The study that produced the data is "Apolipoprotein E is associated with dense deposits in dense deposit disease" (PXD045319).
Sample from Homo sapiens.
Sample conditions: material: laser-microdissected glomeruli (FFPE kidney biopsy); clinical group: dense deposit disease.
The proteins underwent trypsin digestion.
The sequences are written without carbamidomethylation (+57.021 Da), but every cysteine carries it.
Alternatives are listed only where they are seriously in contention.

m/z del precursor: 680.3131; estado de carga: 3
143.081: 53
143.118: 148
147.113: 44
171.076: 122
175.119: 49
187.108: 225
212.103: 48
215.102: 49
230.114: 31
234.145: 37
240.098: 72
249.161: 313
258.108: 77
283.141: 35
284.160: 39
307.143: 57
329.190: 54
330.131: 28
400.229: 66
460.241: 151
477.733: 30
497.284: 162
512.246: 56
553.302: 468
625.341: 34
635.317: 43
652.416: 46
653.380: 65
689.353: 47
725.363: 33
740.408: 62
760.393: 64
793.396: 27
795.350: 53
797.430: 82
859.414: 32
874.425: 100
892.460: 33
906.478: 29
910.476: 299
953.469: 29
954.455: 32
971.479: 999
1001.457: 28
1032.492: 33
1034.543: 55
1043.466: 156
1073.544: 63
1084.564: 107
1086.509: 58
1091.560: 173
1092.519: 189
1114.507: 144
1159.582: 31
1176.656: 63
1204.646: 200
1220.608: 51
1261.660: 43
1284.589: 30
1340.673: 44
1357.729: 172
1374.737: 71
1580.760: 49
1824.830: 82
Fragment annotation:
147.113 → y1
307.143 → y2
635.317 → y6
795.350 → y7
1092.519 → y10
1220.608 → y11
1580.760 → y14
1824.830 → y16
215.102 → b2
330.131 → b3
187.108 → a2
Plausible peptides:
1) DVDECSLKPSICGTAVCK (confidence 0.90)
Modified residues: only the fixed ones | Chemical formula: C82H139N23O31S3 | Monoisotopic mass: 2037.9169 Da | Precursor mass error: +0.3 ppm | Share of listed intensity explained: 14% | Bond coverage: 9 of 17 | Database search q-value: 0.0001 | Source protein: Vitamin K-dependent protein S (PROS1, P07225) | Taxon: Homo sapiens
Probable co-eluting peptide: YLIPNATQPESK (2+, m/z 680.86): y2 234.145, y4 460.241, y8 874.425, y9 971.479, y10 1084.564